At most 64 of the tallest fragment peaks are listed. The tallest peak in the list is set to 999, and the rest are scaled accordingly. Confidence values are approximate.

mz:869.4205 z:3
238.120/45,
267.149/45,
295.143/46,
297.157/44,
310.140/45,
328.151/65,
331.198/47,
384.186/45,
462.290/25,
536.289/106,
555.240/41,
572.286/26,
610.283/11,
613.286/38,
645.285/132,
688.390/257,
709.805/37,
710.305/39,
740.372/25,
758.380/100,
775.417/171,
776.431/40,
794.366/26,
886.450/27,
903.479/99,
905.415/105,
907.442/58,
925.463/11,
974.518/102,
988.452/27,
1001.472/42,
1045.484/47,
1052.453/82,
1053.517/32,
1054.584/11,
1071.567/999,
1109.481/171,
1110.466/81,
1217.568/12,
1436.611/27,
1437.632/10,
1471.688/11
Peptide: FSLSHSVM(ox)M(ox)GPTEVPAQSPETTIK (very high)
Modifications: oxidation on M8 and oxidation on M9
Precursor error: -0.3 ppm
Bond coverage: 12 of 23
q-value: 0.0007
Order taken from the database: F1-H5, S6-V7, P11-E13, P19-E20, T21-K24
Explained peaks:
1071.567 → y10
688.390 → y6
1109.481 → b10
775.417 → y7
645.285 → b12-H2O 2+
536.289 → y10 2+
905.415 → b8
974.518 → y9
758.380 → b7
903.479 → y8
1052.453 → b9
328.151 → int PTE
384.186 → int PAQS
310.140 → int PTE-H2O
297.157 → int PAQ
555.240 → b10 2+
710.305 → b13-H2O 2+ iso1
709.805 → b13-H2O 2+
988.452 → b9-CH4SO
886.450 → y8-NH3
1436.611 → b13
572.286 → b5
740.372 → b7-H2O
462.290 → y4
610.283 → int PAQSPE
1471.688 → b14-CH4SO

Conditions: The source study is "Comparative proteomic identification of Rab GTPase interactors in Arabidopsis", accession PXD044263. Sample from Arabidopsis thaliana. Recorded for this sample: strain: Col-0; material: roots; treatment: naphthyl acetic acid; dose: 5 µM; time: 3 days after treatment (17 days growth); medium: 0.3x Murashige and Skoog, 1% sucrose, liquid; extract: anti-GFP co-immunoprecipitation of crosslinked microsomes. Protease used: trypsin. Acquisition instrument: Q Exactive.